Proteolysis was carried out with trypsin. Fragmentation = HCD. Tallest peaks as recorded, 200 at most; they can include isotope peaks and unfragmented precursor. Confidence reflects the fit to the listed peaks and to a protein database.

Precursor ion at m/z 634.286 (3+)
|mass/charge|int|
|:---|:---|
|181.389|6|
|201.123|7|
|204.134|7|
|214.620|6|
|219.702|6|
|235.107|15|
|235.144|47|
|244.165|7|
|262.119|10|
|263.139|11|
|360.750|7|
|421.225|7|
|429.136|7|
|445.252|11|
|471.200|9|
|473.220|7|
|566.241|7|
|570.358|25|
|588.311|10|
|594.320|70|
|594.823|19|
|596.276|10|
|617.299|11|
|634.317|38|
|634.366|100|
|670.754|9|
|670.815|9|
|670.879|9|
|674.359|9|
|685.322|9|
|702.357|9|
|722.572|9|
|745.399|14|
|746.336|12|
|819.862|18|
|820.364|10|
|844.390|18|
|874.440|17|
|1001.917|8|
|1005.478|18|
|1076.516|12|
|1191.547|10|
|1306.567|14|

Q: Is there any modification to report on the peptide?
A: No reportable modification.

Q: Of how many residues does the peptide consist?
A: It has 17 residues.

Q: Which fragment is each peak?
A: y6 at 674.359, y7 at 745.399, y8 at 874.440, y9 at 1005.478, y10 at 1076.516, y11 at 1191.547, y11 2+ at 596.276, y12 at 1306.567, y14 2+ at 746.336, y15 2+ at 819.862, b2 at 263.139, a2 at 235.144, y15 2+ 13C at 820.364

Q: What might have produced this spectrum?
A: VYFNADDAMEANARGEK [very high]

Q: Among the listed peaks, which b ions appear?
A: b2.

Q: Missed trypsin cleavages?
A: The missed-cleavage count is 1, with no cut after R14.

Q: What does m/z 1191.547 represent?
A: Identity of m/z 1191.547: y11 - the last 11 residues (DAMEANARGEK), charge 1+.